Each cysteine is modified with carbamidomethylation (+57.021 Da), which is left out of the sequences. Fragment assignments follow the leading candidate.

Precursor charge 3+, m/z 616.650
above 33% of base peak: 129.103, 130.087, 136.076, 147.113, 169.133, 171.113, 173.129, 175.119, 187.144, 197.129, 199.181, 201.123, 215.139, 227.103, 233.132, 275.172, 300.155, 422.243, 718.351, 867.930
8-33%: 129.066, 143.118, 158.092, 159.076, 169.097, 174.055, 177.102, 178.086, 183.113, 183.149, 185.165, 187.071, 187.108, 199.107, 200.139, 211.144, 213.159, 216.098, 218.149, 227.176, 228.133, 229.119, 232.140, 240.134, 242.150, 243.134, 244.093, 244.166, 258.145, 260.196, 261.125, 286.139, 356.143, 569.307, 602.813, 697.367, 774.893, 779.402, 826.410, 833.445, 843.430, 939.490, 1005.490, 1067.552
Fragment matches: y1-H2O = 129.10; y1-NH3 = 130.09; a2 = 143.12; y1 = 147.11; b2 = 171.11; y2-H2O = 200.14; y2-NH3 = 201.12; y2 = 218.15; y3-NH3 = 258.15; y3 = 275.17; b3 = 300.16; y4 = 422.24; y5 = 569.31; y10++ = 602.81; y6 = 697.37; y13++ = 718.35; y14++ = 774.89; y7 = 826.41; y16++ = 867.93; y8 = 939.49; b10-NH3 = 1005.49; y9 = 1067.55
Putative peptide: IGELSGSHQIEQFFGAK
ID confidence: confident
Mods: none | Share of listed intensity explained: 41% | Bond coverage: 14 of 16 | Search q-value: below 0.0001 | Source protein: Replication factor C subunit 1 (rfc-1, Q18841) | Position in protein: 386-402

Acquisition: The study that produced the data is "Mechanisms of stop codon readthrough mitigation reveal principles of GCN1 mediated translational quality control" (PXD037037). The study's record names Caenorhabditis elegans and Homo sapiens. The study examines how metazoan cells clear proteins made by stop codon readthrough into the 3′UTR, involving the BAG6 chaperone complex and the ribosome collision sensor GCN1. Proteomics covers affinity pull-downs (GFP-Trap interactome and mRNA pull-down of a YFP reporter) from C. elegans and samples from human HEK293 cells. Proteolysis was carried out with trypsin. The fragmentation method was HCD, and the measurements were made on Q Exactive HF.